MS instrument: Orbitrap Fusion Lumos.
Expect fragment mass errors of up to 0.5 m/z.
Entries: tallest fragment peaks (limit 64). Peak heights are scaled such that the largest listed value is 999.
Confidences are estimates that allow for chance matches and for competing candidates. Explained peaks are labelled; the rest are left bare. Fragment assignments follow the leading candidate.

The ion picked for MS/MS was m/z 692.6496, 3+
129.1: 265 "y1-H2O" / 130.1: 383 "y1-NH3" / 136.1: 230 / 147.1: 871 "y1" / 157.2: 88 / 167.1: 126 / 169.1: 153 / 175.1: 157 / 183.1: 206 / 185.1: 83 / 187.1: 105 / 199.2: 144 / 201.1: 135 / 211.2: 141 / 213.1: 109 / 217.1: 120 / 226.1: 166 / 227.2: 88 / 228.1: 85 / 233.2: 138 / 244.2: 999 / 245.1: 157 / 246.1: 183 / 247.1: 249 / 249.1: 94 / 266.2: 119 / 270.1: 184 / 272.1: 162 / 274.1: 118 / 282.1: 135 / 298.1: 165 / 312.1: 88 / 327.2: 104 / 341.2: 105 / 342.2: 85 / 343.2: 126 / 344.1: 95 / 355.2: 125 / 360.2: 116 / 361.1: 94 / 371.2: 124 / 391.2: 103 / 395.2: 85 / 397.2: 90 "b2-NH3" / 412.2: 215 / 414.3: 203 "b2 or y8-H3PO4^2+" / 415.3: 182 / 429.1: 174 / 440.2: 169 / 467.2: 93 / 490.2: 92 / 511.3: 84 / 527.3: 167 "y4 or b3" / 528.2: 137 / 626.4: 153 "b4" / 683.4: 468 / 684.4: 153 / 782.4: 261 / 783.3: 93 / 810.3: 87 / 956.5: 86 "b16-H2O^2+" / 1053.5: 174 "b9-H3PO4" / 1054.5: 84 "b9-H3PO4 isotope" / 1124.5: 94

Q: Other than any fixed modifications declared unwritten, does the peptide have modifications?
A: Yes, modified as follows: acetylation on the N-terminus, phosphorylation on Y1, phosphorylation on S7 and phosphorylation on T16.

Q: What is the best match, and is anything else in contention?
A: (ac)-Y(ph)KIVAIS(ph)CAADVLKAT(ph)K
Conf.: strong, 90%

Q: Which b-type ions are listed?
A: b4.